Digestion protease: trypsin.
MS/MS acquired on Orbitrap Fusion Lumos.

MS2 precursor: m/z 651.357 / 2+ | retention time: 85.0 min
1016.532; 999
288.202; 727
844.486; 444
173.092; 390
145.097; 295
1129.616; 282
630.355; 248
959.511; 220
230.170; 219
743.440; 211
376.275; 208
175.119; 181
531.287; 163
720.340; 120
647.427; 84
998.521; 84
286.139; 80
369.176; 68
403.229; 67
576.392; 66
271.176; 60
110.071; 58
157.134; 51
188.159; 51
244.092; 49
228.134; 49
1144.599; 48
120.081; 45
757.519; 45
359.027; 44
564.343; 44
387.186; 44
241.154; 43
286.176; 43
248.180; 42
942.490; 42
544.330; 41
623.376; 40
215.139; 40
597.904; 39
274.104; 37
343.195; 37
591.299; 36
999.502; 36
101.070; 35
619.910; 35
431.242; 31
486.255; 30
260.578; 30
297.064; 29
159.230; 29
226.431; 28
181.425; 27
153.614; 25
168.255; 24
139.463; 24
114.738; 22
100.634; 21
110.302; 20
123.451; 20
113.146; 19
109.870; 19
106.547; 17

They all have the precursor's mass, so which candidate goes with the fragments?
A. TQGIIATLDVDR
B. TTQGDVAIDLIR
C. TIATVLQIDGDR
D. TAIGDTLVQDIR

Selected: D, TAIGDTLVQDIR.

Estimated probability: 99%
Ions assigned: 101.070 imm(Q); 145.097 a2; 173.092 b2; 175.119 y1; 215.139 int. TL; 228.134 int. VQ; 244.092 int. QD; 271.176 y2-17; 274.104 int. GDT; 286.139 int. IGD; 286.176 b3; 288.202 y2; 343.195 b4; 387.186 int. IGDT; 403.229 y3; 531.287 y4; 630.355 y5; 743.440 y6; 844.486 y7; 942.490 y8-17; 959.511 y8; 998.521 y9-18; 999.502 y9-17; 1016.532 y9; 1129.616 y10